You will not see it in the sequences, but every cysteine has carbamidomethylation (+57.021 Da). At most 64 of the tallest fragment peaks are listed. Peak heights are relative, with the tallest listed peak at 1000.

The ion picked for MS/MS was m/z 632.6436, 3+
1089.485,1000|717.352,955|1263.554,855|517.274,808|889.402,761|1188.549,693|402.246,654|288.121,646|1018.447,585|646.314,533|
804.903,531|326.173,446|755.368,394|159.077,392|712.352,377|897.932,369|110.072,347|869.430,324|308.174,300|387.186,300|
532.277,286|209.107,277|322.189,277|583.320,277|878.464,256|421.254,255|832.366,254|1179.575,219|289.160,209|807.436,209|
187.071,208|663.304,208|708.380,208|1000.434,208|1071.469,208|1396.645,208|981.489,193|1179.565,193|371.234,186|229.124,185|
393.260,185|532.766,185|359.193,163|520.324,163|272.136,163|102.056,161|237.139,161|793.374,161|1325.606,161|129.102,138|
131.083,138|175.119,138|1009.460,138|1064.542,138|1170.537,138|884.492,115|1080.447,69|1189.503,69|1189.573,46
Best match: TGEVIAHVAEGDAEDINR
Confidence: 99%
PTMs: none
Chemical formula: C78H126N24O31
Calculated mass: 1894.9021 Da
Precursor mass error: +3.6 ppm
Bonds covered: 17 of 17
Order not fixed by the main ion series: none
Interpreted peaks:
1089.485,1000 "y10"|717.352,955 "y6"|1263.554,855 "n/a"|517.274,808 "y4"|889.402,761 "y8"|1188.549,693 "y11"|402.246,654 "y3"|288.121,646 "b3"|1018.447,585 "y9"|646.314,533 "y5"|
804.903,531 "y15(2+)"|326.173,446 "n/a"|755.368,394 "y14(2+)"|159.077,392 "b2"|712.352,377 "n/a"|897.932,369 "y17(2+)"|110.072,347 "immonium H"|869.430,324 "y16(2+)"|308.174,300 "AHV internal"|387.186,300 "b4"|
532.277,286 "n/a"|209.107,277 "n/a"|322.189,277 "IAH internal"|583.320,277 "n/a"|878.464,256 "b9"|421.254,255 "VIAH internal"|832.366,254 "y7"|1179.575,219 "n/a"|289.160,209 "y2"|807.436,209 "b8"|
187.071,208 "GE internal"|663.304,208 "y12(2+)"|708.380,208 "b7"|1000.434,208 "y9-H2O"|1071.469,208 "y10-H2O"|1396.645,208 "y13"|981.489,193 "n/a"|1179.565,193 "b12"|371.234,186 "n/a"|229.124,185 "n/a"|
393.260,185 "n/a"|532.766,185 "b11(2+)"|359.193,163 "a4"|520.324,163 "n/a"|272.136,163 "y2-NH3"|102.056,161 "immonium E"|237.139,161 "n/a"|793.374,161 "n/a"|1325.606,161 "y12"|129.102,138 "n/a"|
131.083,138 "a2"|175.119,138 "y1"|1009.460,138 "n/a"|1064.542,138 "b11"|1170.537,138 "y11-H2O"|884.492,115 "n/a"|1080.447,69 "n/a"|1189.503,69 "n/a"|1189.573,46 "n/a"

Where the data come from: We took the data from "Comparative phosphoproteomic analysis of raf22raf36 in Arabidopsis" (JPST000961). The sample analysed here came from Arabidopsis thaliana. The enzyme used for digestion was trypsin. Analysis was carried out on TripleTOF 5600.